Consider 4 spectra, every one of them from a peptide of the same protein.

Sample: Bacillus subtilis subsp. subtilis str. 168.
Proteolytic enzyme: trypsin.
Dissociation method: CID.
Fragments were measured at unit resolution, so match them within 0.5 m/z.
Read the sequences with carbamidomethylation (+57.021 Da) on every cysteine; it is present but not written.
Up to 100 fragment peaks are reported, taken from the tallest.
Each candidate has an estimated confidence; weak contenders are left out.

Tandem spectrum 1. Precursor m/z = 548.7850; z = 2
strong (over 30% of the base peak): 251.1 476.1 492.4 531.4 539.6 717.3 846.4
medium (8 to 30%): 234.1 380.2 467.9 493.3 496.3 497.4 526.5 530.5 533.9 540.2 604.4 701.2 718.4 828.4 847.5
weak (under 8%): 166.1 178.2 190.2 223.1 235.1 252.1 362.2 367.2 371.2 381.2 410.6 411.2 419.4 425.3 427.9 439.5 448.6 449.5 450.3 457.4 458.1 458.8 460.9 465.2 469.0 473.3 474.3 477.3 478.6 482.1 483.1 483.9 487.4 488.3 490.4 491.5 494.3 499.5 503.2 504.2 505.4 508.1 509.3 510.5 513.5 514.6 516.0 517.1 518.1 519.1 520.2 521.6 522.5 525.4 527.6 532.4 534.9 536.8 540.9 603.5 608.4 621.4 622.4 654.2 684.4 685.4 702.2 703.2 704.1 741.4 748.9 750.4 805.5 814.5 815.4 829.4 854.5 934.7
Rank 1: LHELKPSEGS - 0.99
Fragment assignments:
- y5, 476.1
- y7 +LK, 717.3
- y8 +E, 846.4
- y9 2+ +H, 492.4
- b2 +LH, 251.1
- b3 +E, 380.2
- b5 +LK, 621.4
- b7 +PS, 805.5
- b8 2+ +E, 467.9
- b9 2+ +G, 496.3
- y8-H2O, 828.4
- b2-NH3, 234.1
- b3-H2O, 362.2
- a2, 223.1
- a4, 465.2
- y6 or b5-NH3, 604.4
- parent-H2O 2+, 539.6
- b3 isotope, 381.2
- y5 isotope, 477.3
- b5 isotope, 622.4
- y8 isotope, 847.5

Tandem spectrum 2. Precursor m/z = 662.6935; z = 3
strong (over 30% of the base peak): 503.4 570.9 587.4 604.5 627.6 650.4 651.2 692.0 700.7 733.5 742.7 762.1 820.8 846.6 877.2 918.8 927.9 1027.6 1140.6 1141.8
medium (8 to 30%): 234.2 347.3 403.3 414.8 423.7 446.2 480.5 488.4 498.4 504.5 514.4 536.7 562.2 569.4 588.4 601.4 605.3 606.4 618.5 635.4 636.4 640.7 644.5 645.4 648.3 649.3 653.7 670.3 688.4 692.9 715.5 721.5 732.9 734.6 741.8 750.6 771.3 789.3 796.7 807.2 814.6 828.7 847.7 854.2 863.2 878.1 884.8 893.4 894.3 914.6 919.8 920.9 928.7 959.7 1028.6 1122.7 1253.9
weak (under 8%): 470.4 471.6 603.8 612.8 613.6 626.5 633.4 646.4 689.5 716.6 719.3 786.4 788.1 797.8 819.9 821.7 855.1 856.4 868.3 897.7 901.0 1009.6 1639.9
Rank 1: AEGTEVTPELLLETGVISK - 0.99
Fragment assignments:
- y2 +SK, 234.2
- y3 +I, 347.3
- y5 +GV, 503.4
- y6 +T, 604.5
- y7 +E, 733.5
- y8 +L, 846.6
- y9 +L, 959.7
- y9 2+, 480.5
- y11 2+ +EL, 601.4
- y13 2+ +TP, 700.7
- y15 2+ +EV, 814.6
- b5, 488.4
- b6 +V, 587.4
- b7 +T, 688.4
- b9 +PE, 914.6
- b10 +L, 1027.6
- b10 2+, 514.4
- b11 +L, 1140.6
- b11 2+, 570.9
- b12 +L, 1253.9
- b12 2+, 627.6
- b13 2+ +E, 692.0
- b14 2+ +T, 742.7
- b15 2+ +G, 771.3
- b16 +V, 1639.9
- b16 2+, 820.8
- b17 2+ +I, 877.2
- y7-H2O, 715.5
- y8-H2O, 828.7
- y9-H2O 2+, 471.6
- b5-H2O, 470.4
- b6-H2O, 569.4
- b10-H2O, 1009.6
- b12-H2O 2+, 618.5
- b15-H2O 2+, 762.1
- y5 isotope, 504.5
- b6 isotope, 588.4
- y6 isotope, 605.3
- b7 isotope, 689.5
- y7-H2O isotope, 716.6
- y7 isotope, 734.6
- y8 isotope, 847.7
- b10 isotope, 1028.6
- b11 isotope, 1141.8

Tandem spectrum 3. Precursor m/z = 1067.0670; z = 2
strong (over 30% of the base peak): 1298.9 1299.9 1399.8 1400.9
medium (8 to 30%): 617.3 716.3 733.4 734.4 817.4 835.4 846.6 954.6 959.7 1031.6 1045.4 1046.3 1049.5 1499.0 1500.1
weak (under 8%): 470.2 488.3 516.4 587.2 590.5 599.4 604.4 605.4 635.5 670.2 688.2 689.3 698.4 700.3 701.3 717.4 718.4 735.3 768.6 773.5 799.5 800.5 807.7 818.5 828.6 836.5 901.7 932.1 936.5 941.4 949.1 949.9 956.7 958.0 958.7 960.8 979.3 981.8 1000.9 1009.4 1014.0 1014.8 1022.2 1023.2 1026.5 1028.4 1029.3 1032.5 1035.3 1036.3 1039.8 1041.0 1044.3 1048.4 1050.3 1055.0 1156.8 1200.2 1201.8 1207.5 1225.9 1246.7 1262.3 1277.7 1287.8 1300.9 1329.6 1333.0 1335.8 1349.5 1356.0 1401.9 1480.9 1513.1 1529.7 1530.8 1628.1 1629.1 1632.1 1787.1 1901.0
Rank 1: FAEGTEVTPELLLETGVISK - 0.99
Fragment assignments:
- y6, 604.4
- y7 +E, 733.4
- y8 +L, 846.6
- y9 +L, 959.7
- y11 +EL, 1201.8
- y12 +P, 1298.9
- y13 +T, 1399.8
- y14 +V, 1499.0
- y15 +E, 1628.1
- y18 2+ +EGT, 958.0
- b6, 635.5
- b8 +VT, 835.4
- b12, 1287.8
- b17, 1787.1
- y8-H2O, 828.6
- y14-H2O, 1480.9
- b5-H2O, 488.3
- b6-H2O, 617.3
- b7-H2O, 716.3
- b8-H2O, 817.4
- y6 isotope, 605.4
- b7-H2O isotope, 717.4
- b8 isotope, 836.5
- y9 isotope, 960.8
- y12 isotope, 1299.9
- y14 isotope, 1500.1
- y15 isotope, 1629.1

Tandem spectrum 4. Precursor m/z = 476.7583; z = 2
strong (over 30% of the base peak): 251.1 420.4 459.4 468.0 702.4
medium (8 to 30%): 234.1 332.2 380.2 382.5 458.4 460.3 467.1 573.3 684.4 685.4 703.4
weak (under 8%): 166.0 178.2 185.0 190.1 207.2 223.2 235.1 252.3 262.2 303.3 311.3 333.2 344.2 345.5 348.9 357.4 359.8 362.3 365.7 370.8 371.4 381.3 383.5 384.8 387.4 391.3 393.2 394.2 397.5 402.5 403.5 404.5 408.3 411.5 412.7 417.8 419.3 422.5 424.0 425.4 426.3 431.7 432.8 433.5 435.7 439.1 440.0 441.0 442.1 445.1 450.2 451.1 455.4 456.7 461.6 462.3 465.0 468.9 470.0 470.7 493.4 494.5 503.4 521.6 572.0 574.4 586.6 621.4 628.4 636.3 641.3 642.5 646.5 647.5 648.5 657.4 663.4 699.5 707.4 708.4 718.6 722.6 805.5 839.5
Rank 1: LHELKPSE - 0.99
Fragment assignments:
- y2 +SE, 235.1
- y3 +P, 332.2
- y5 +LK, 573.3
- y6 +E, 702.4
- y7 2+ +H, 420.4
- b2 +LH, 251.1
- b3 +E, 380.2
- b4 +L, 493.4
- b5 +K, 621.4
- y6-H2O, 684.4
- b2-NH3, 234.1
- b3-H2O, 362.3
- a2, 223.2
- parent-H2O 2+, 468.0
- b3 isotope, 381.3
- b4 isotope, 494.5
- y5 isotope, 574.4
- y6 isotope, 703.4

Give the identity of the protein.
Large ribosomal subunit protein uL15 (rplO, P19946).

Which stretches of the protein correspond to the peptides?
LHELKPSE (3-10), LHELKPSEGS (3-12), FAEGTEVTPELLLETGVISK (85-104), AEGTEVTPELLLETGVISK (86-104).

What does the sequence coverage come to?
In residues: 30 of 146, or 21%.